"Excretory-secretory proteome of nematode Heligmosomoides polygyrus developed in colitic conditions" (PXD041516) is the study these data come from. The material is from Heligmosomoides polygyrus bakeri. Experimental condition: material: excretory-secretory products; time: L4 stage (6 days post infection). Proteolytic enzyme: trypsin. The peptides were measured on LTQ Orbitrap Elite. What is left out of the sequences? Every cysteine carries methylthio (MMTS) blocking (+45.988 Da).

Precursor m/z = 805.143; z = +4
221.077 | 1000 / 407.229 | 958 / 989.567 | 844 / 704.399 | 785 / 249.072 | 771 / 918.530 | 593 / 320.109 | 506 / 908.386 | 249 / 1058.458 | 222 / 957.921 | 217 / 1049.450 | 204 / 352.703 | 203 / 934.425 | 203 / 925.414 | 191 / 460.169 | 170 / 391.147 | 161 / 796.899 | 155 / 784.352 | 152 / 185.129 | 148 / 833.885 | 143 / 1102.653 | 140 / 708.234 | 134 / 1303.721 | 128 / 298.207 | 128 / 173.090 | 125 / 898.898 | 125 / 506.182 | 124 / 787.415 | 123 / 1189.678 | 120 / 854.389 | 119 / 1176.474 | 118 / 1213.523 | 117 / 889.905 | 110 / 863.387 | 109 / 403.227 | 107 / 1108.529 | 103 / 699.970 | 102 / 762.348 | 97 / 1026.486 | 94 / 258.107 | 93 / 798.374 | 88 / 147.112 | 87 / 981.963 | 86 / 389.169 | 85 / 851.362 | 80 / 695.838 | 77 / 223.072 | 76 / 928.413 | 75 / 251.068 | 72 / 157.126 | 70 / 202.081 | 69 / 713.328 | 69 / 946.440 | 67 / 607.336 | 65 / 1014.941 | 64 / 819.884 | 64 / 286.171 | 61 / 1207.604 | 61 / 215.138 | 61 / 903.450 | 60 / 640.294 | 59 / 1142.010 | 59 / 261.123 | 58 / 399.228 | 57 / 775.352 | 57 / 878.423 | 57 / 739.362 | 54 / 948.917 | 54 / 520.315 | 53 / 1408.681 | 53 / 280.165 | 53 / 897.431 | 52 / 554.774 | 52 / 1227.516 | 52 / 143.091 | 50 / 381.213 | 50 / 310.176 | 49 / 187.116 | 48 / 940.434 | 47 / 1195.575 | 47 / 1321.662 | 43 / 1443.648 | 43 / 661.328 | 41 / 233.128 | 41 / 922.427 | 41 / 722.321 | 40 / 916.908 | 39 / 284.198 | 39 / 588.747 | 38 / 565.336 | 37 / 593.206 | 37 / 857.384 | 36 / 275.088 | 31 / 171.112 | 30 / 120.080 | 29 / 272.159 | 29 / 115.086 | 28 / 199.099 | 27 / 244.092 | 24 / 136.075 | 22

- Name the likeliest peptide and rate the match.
  CVAADSDPNTRPGIEENVNSLAITPSIPYK - almost certain

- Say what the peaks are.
  147.112 y1; 310.176 y2; 407.229 y3; 520.315 y4; 704.399 y6; 352.703 y6²⁺; 403.227 y7²⁺; 918.530 y8; 989.567 y9; 1102.653 y10; 1189.678 y11; 1303.721 y12; 249.072 b2; 320.109 b3; 391.147 b4; 593.206 b6; 708.234 b7; 1176.474 b11; 588.747 b11²⁺; 1443.648 b14; 722.321 b14²⁺; 851.362 b16²⁺; 908.386 b17²⁺; 957.921 b18²⁺; 1014.941 b19²⁺; 1058.458 b20²⁺; 948.917 b18-H2O²⁺; 1049.450 b20-H2O²⁺; 1142.010 b22-NH3²⁺; 221.077 a2; 171.112 internal VA; 185.129 internal LA; 202.081 internal NS; 215.138 internal IT; 233.128 internal PY-CO; 244.092 internal EN; 258.107 internal AAD; 261.123 internal PY; 272.159 internal SLA; 640.294 internal PGIEEN; 136.075 imm Y